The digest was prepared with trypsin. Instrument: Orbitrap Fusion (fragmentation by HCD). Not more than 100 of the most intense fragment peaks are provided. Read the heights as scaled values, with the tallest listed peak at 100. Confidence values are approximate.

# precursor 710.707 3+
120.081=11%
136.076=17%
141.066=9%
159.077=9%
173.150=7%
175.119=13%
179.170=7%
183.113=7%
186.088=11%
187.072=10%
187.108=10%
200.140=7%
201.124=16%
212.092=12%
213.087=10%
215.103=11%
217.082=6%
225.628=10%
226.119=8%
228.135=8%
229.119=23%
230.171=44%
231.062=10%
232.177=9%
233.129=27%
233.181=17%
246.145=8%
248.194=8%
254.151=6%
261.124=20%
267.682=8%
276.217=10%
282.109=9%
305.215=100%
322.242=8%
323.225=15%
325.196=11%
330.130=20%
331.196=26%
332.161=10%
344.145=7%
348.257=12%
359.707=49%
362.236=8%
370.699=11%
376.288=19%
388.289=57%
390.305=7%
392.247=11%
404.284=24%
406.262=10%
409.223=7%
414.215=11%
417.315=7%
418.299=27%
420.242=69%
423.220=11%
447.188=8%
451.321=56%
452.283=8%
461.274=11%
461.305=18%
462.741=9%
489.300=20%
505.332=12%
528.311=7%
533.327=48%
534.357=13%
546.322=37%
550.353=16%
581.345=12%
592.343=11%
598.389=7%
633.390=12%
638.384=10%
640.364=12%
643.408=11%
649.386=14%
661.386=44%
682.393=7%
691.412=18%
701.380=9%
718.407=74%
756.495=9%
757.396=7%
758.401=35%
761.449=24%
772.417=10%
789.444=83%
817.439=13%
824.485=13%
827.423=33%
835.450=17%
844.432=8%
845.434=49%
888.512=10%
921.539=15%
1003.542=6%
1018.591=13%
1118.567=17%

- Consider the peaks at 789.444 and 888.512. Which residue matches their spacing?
  A difference of 99.068 is observed; it matches valine (V), residue mass 99.068.

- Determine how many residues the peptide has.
  Residues: 14.

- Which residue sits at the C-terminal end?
  Lysine (K)

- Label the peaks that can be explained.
  451.321 is y1 +K[+304.2071], 420.242 is b1 +[+304.2071]-D, 533.327 is b2 +L, 661.386 is b3 +Q, 718.407 is b4 +G, 789.444 is b5 +A, 888.512 is b6 +V, 1003.542 is b7 +D, 1118.567 is b8 +D, 534.357 is y2-CH4SO, 649.386 is y3-CH4SO, 835.450 is y5-CH4SO, 701.380 is b4-NH3, 772.417 is b5-NH3, 392.247 is a1, 505.332 is a2, 633.390 is a3, 761.449 is a5, 228.135 is int. GAV, 330.130 is int. VDD, 344.145 is int. DDL, 305.215 is cleaved tag

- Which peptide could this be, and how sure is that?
  1) [+304.2071]-DLQGAVDDLDADM[+15.9949]K[+304.2071] (prob. 0.90)